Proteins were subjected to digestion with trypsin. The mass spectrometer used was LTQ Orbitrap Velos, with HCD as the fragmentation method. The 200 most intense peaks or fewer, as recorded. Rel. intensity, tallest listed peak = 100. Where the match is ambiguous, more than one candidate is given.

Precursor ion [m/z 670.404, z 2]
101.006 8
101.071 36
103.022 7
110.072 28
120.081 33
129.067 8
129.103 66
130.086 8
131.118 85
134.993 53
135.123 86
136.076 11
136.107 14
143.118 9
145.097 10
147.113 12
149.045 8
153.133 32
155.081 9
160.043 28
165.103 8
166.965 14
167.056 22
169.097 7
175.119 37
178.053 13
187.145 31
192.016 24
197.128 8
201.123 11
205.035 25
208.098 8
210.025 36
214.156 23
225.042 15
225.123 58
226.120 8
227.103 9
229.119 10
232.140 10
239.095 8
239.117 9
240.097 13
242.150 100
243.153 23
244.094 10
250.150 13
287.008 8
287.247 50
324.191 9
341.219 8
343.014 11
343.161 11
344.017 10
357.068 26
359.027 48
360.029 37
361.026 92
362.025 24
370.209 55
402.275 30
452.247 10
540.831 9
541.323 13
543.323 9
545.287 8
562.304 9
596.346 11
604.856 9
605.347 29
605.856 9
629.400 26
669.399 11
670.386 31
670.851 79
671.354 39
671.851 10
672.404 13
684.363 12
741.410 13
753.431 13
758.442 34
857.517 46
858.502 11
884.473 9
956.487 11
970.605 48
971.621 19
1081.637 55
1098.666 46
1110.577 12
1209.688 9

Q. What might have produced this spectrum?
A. LQQLVENIDK(+6.02)K(+6.02)
How sure: secure

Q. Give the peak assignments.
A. imm Q at 101.071 | y1-H2O at 135.123 | y1-NH3 at 136.107 | y1 at 153.133 | a2 at 214.156 | b2-NH3 at 225.123 | b2 at 242.150 | b2 M+1 at 243.153 | y2 at 287.247 | internal-QLV at 341.219 | internal-VEN at 343.161 | b3 at 370.209 | y3 at 402.275 | y9-H2O++ at 540.831 | y9-NH3++ at 541.323 | y10-H2O++ at 604.856 | y10-NH3++ at 605.347 | y5 at 629.400 | y6-NH3 at 741.410 | y6 at 758.442 | y7 at 857.517 | y8 at 970.605 | y9-NH3 at 1081.637 | y9 at 1098.666 | y10-NH3 at 1209.688

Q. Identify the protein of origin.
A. Sal-like protein 1 (Sall1, Q9ER74), residues 690 to 700 (not unique: other genes encoding it, 2).